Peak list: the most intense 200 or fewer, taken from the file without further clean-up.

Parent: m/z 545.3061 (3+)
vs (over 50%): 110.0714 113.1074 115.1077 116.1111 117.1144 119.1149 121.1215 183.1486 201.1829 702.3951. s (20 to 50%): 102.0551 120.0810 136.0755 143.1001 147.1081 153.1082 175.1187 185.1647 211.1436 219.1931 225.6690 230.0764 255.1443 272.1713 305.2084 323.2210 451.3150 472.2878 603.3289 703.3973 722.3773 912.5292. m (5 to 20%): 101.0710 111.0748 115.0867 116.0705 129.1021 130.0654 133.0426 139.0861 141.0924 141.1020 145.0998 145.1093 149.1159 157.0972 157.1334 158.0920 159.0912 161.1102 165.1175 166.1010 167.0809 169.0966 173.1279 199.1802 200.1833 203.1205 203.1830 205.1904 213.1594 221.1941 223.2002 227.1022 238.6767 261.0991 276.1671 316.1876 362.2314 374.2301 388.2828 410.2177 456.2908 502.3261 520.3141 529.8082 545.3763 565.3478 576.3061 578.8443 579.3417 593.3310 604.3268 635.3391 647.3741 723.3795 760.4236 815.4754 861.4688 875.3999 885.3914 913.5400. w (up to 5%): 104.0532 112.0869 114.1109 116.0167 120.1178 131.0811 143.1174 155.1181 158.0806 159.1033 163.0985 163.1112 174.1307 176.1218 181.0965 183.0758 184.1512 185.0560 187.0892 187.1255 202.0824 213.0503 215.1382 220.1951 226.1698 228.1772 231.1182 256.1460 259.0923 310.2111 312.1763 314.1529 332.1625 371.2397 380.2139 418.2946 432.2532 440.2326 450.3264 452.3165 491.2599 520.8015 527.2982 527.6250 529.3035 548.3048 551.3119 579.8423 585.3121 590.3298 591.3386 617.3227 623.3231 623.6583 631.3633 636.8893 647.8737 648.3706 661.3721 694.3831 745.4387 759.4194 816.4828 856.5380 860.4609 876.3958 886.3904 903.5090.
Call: K[+304.2054]C[+57.0215]EPIVMTVPR
P(correct): 85%
Alternative assignments: [+304.2054]-KC[+57.0215]EPIVMTVPR (15%)
The fragments leave the site open.
Mods: an iTRAQ 8-plex tag on K1 and carbamidomethylation on C2 | Calculated monoisotopic mass: 1632.8998 Da | Mass error: -2.0 ppm | Intensity explained: 43% | Bonds covered: 9 of 10 | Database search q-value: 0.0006
Assigned peaks (best match): 121.12 (tag reporter); 119.11 (tag reporter); 113.11 (tag reporter); 117.11 (tag reporter); 115.11 (tag reporter); 116.11 (tag reporter); 702.40 (y6); 175.12 (y1); 255.14 (y2-NH3); 603.33 (y5); 912.53 (y8); 102.06 (imm E); 703.40 (y6 iso1); 722.38 (b3); 272.17 (y2); 472.29 (y4); 604.33 (y5 iso1); 576.31 (b2-NH3); 913.54 (y8 iso1); 815.48 (y7); 133.04 (imm C(cam)); 158.09 (y1-NH3); 565.35 (a2); 723.38 (b3 iso1); 593.33 (b2); 410.22 (b4++); 314.15 (internal-VMT-H2O); 371.24 (y3); 585.31 (y5-H2O); 694.38 (a3); 104.05 (imm M); 114.11 (tag reporter); 112.09 (imm R-NH3); 310.21 (internal-PIV); 120.12 (tag reporter); 816.48 (y7 iso1); 332.16 (internal-VMT); 256.15 (y2-NH3 iso1); 176.12 (y1 iso1)

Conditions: Cleaved with trypsin. Data were collected on Q Exactive.